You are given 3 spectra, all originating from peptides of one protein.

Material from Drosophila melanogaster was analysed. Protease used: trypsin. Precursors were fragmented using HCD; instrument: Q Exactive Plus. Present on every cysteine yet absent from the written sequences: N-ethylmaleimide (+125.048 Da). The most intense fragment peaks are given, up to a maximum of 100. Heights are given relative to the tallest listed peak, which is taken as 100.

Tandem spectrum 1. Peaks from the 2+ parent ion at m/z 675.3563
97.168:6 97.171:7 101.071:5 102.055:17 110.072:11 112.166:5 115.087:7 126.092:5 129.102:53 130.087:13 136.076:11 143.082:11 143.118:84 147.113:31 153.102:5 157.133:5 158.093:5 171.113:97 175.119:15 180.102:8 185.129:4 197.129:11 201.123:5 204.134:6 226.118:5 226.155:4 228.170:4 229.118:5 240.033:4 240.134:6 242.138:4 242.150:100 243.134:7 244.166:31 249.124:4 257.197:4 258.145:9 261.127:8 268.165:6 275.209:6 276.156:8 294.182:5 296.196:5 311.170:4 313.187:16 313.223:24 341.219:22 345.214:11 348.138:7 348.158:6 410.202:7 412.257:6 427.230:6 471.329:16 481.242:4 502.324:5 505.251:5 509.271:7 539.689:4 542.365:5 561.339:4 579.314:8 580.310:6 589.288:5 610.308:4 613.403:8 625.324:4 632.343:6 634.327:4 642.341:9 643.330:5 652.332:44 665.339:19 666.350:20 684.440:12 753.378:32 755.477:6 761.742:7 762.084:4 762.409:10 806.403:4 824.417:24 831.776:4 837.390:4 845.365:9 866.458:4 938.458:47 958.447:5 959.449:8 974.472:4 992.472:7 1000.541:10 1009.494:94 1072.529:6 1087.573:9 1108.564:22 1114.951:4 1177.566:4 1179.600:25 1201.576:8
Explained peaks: 147.113 y1; 244.166 y2; 345.214 y3; 579.314 y5; 666.350 y6; 753.378 y7; 824.417 y8; 938.458 y9; 1009.494 y10; 505.251 y10(2+); 1108.564 y11; 1179.600 y12; 171.113 b2; 242.150 b3; 341.219 b4; 412.257 b5; 129.102 y1-H2O; 130.087 y1-NH3; 226.155 y2-H2O; 806.403 y8-H2O; 992.472 y10-NH3; 153.102 b2-H2O; 509.271 b6-NH3; 580.310 b7-NH3; 143.118 a2; 313.223 a4; 249.124 int(FT)
Candidates, best first:
  AVAVANASSSFTPK | very strong, 99%

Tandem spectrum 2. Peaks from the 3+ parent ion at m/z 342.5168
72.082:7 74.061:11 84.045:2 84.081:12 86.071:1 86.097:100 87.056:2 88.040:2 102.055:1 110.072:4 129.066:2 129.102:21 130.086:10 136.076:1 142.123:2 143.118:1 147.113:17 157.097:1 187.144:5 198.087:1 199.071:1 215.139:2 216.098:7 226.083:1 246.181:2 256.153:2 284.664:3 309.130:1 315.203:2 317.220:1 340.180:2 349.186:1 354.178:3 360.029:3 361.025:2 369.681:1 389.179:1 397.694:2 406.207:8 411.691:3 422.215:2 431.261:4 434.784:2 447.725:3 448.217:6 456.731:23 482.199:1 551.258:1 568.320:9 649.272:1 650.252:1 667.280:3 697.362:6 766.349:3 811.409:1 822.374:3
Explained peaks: 147.113 y1; 74.061 y1(2+); 246.181 y2; 317.220 y3; 431.261 y4; 568.320 y5; 284.664 y5(2+); 697.362 y6; 349.186 y6(2+); 811.409 y7; 406.207 y7(2+); 456.731 y8(2+); 215.139 b2; 129.102 y1-H2O; 130.086 y1-NH3; 340.180 y6-H2O(2+); 397.694 y7-NH3(2+); 447.725 y8-H2O(2+); 448.217 y8-NH3(2+); 187.144 a2; 198.087 int(TN-H2O); 216.098 int(TN); 422.215 int(HNAV); 482.199 int(TNEH); 72.082 immonium V; 84.045 immonium E-H2O; 84.081 immonium K-NH3; 86.097 immonium L/I; 87.056 immonium N; 102.055 immonium E; 110.072 immonium H
Candidates, best first:
  ITNEHNAVK | very strong, 99%

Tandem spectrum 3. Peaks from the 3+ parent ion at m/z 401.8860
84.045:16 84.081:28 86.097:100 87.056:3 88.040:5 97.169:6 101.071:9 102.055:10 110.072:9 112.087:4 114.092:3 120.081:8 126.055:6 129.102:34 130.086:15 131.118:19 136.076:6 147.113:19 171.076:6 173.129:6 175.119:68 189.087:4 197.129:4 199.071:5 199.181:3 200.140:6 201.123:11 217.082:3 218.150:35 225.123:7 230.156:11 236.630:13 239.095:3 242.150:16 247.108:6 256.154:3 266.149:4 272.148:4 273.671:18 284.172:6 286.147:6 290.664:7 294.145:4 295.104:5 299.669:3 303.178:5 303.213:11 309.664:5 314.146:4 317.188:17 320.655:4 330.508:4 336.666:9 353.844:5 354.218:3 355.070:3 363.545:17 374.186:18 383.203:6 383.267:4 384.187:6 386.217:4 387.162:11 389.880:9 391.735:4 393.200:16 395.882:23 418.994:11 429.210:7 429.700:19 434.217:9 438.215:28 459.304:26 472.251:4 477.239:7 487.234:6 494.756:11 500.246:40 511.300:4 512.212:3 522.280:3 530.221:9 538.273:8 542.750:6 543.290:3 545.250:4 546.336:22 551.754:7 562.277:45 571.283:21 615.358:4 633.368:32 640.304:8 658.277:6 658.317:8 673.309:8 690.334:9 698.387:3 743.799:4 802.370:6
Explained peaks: 175.119 y1; 303.213 y2; 459.304 y4; 230.156 y4(2+); 546.336 y5; 273.671 y5(2+); 633.368 y6; 317.188 y6(2+); 363.545 y10(3+); 387.162 b3; 500.246 b4; 571.283 b5; 286.147 b5(2+); 658.317 b6; 802.370 b8; 615.358 y6-H2O; 640.304 b6-H2O; 320.655 b6-H2O(2+); 88.040 a1; 472.251 a4; 543.290 a5; 395.882 precursor-H2O(3+); 84.081 immonium K-NH3; 86.097 immonium L/I; 112.087 immonium R-NH3
Candidates, best first:
  DRDIASSGVKR | very strong, 99%

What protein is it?
Relative of woc, isoform C (row, A0A0B4KER0).

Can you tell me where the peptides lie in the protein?
ITNEHNAVK (31-39), AVAVANASSSFTPK (140-153), DRDIASSGVKR (620-630).

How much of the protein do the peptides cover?
3% coverage, from 34 of 1301 residues.